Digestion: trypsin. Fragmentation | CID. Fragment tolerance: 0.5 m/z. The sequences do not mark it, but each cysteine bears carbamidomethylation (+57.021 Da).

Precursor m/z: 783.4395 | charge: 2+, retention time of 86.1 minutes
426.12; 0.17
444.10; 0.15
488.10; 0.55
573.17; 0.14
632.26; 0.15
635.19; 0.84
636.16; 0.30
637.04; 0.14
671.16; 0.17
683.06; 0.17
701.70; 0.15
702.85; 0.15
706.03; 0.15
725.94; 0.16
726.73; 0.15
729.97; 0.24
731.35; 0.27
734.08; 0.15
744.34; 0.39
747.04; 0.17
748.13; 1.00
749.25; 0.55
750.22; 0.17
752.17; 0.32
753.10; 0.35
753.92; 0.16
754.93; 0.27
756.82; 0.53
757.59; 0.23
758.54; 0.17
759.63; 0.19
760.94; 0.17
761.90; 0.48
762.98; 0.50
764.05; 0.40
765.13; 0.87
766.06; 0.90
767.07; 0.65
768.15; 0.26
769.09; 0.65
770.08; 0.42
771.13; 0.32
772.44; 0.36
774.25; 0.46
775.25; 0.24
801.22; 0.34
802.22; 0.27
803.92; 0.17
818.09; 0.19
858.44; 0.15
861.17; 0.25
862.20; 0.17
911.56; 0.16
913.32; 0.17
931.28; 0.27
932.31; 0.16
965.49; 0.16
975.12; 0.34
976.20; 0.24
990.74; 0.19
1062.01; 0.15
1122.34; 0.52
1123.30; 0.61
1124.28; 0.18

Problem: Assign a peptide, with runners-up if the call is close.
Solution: LSGSVFNILFNLNK
Chance of being right: 99%

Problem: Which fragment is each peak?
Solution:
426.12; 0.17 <b5-H2O>
444.10; 0.15 <b5>
488.10; 0.55 <y4>
573.17; 0.14 <b6-H2O>
632.26; 0.15 <?>
635.19; 0.84 <y5>
636.16; 0.30 <y5 13C>
637.04; 0.14 <?>
671.16; 0.17 <?>
683.06; 0.17 <?>
701.70; 0.15 <?>
702.85; 0.15 <?>
706.03; 0.15 <?>
725.94; 0.16 <?>
726.73; 0.15 <?>
729.97; 0.24 <?>
731.35; 0.27 <?>
734.08; 0.15 <?>
744.34; 0.39 <?>
747.04; 0.17 <?>
748.13; 1.00 <y6>
749.25; 0.55 <y6 13C>
750.22; 0.17 <?>
752.17; 0.32 <?>
753.10; 0.35 <?>
753.92; 0.16 <?>
754.93; 0.27 <?>
756.82; 0.53 <?>
757.59; 0.23 <?>
758.54; 0.17 <?>
759.63; 0.19 <?>
760.94; 0.17 <?>
761.90; 0.48 <?>
762.98; 0.50 <?>
764.05; 0.40 <?>
765.13; 0.87 <?>
766.06; 0.90 <?>
767.07; 0.65 <?>
768.15; 0.26 <?>
769.09; 0.65 <?>
770.08; 0.42 <?>
771.13; 0.32 <?>
772.44; 0.36 <?>
774.25; 0.46 <prec-H2O 2+>
775.25; 0.24 <?>
801.22; 0.34 <?>
802.22; 0.27 <?>
803.92; 0.17 <?>
818.09; 0.19 <b8>
858.44; 0.15 <?>
861.17; 0.25 <y7>
862.20; 0.17 <y7 13C>
911.56; 0.16 <?>
913.32; 0.17 <b9-H2O>
931.28; 0.27 <b9>
932.31; 0.16 <b9 13C>
965.49; 0.16 <?>
975.12; 0.34 <y8>
976.20; 0.24 <y8 13C>
990.74; 0.19 <?>
1062.01; 0.15 <?>
1122.34; 0.52 <y9>
1123.30; 0.61 <?>
1124.28; 0.18 <?>

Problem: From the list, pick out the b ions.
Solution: b5, b8 and b9.

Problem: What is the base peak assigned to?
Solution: m/z: 748.13 | Ion: y6 | Description: the last 6 residues (LFNLNK), charge 1+